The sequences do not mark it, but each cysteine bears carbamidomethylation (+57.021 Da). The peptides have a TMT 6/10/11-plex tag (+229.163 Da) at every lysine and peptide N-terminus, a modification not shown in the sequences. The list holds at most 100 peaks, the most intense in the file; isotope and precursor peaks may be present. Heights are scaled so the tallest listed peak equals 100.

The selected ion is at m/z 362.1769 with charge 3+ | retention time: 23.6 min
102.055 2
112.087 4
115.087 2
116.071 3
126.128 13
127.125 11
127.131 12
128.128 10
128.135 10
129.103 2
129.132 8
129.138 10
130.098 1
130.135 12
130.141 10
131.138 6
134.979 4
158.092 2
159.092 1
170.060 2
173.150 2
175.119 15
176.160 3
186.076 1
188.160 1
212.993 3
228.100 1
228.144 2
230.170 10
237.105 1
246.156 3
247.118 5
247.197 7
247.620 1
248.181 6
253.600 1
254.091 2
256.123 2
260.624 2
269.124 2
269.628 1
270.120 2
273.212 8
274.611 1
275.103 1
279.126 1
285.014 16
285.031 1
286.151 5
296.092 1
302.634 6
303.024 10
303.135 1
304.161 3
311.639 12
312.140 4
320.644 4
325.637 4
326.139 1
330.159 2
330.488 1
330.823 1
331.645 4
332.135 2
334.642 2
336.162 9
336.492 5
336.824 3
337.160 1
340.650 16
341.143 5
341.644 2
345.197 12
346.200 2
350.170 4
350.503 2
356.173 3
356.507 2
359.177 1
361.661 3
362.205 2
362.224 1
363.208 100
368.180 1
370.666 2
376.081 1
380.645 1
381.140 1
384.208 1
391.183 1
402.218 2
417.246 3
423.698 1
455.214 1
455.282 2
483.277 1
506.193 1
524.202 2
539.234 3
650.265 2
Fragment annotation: 175.119 y1 +R, 304.161 y2 +E, 417.246 y3 +I, 370.666 y6^2+ +GVE[Cation:Ca], 345.197 b1 +D, 402.218 b2 +G, 158.092 y1-17, 286.151 y2-18, 384.208 b2-18, 483.277 b3-18, 650.265 b4-18, 356.173 prec-18^3+, 102.055 imm. E, 112.087 imm. R-17, 230.170 whole tag, 126.128 reporter ion, 127.125 reporter ion, 127.131 reporter ion, 128.128 reporter ion, 128.135 reporter ion, 129.132 reporter ion, 129.138 reporter ion, 130.135 reporter ion, 130.141 reporter ion, 131.138 reporter ion, 346.200 b1 M+1, 356.507 prec-18^3+ M+1
Peptide call: DGVEIER, carrying a calcium ion in place of two protons (+37.947 Da) at an undetermined site
Est. probability: 0.90
From protein: Titin (Ttn, A2ASS6) | Residues: 29784-29790 | Species: Mus musculus | Precursor neutral mass: 1083.509 Da

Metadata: Taxonomy: Mus musculus. The sample: strain: C57BL/6 background; material: tibialis anterior muscle; health: mixed: healthy and Duchenne muscular dystrophy models; time: 80 weeks of age; multiplexed genotypes: wild type, mdx, mdx52 (3 mice each); fraction: IEF fraction 21. Digestion of the proteins employed trypsin. Spectra from Q Exactive, fragmentation method HCD.